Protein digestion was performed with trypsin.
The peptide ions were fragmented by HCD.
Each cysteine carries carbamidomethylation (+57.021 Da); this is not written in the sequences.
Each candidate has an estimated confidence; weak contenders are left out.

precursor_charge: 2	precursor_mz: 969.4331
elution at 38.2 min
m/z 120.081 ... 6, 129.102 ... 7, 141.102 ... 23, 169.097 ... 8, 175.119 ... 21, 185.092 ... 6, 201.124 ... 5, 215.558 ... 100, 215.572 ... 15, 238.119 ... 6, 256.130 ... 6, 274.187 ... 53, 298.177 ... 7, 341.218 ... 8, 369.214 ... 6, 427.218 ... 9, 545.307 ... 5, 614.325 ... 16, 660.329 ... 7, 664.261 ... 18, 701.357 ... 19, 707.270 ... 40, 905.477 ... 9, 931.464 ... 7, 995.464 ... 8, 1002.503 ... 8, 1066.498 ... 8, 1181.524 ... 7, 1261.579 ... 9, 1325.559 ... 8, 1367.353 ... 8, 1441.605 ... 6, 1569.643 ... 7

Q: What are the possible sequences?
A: APSLEDGSDAFM(ox)SPQDVR
Estimated probability: 99%

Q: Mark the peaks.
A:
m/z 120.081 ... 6 Imm-F, 129.102 ... 7 unassigned, 141.102 ... 23 a2, 169.097 ... 8 b2, 175.119 ... 21 y1, 185.092 ... 6 internal PS, 201.124 ... 5 internal SL, 215.558 ... 100 unassigned, 215.572 ... 15 unassigned, 238.119 ... 6 b3-H2O, 256.130 ... 6 b3, 274.187 ... 53 y2, 298.177 ... 7 internal PSL, 341.218 ... 8 a4, 369.214 ... 6 b4, 427.218 ... 9 internal PSLE, 545.307 ... 5 unassigned, 614.325 ... 16 y5, 660.329 ... 7 unassigned, 664.261 ... 18 unassigned, 701.357 ... 19 y6, 707.270 ... 40 unassigned, 905.477 ... 9 unassigned, 931.464 ... 7 y8-CH4SO, 995.464 ... 8 y8, 1002.503 ... 8 y9-CH4SO, 1066.498 ... 8 y9, 1181.524 ... 7 y10, 1261.579 ... 9 y12-CH4SO, 1325.559 ... 8 unassigned, 1367.353 ... 8 unassigned, 1441.605 ... 6 unassigned, 1569.643 ... 7 y14

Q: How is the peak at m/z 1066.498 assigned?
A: m/z 1066.498, ion y9, the last 9 residues (AFMSPQDVR), charge 1+.